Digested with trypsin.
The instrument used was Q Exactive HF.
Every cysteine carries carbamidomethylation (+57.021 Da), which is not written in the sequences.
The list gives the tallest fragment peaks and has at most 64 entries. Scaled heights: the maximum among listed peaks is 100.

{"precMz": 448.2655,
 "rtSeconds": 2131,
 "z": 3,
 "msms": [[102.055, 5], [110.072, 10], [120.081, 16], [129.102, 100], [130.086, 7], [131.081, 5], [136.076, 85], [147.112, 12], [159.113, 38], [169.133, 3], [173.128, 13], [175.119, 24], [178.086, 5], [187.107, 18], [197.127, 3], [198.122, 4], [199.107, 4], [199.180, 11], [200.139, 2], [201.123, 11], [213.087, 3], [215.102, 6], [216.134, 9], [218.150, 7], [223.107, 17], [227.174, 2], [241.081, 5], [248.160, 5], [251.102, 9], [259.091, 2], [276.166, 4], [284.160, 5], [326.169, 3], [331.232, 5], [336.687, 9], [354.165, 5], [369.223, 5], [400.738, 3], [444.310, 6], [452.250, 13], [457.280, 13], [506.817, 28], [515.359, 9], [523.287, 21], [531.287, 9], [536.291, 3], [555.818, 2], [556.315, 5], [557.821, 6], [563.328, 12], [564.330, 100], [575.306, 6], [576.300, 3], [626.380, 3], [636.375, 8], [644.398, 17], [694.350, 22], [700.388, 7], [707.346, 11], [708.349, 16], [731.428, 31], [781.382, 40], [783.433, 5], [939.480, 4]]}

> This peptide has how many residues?
It contains 11 residues.

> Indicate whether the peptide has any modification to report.
No modification to report.

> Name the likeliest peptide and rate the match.
SKDVLNLEIRR - 0.99

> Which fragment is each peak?
imm(E) at 102.055 | y1 at 175.119 | b2-H2O at 198.122 | b2-NH3 at 199.107 | b2 at 216.134 | y6 2+ at 400.738 | y3 at 444.310 | y7 2+ at 457.280 | y8 2+ at 506.817 | y9-NH3 2+ at 555.818 | y4-NH3 at 556.315 | y9 2+ at 564.330

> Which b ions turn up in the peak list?
b2.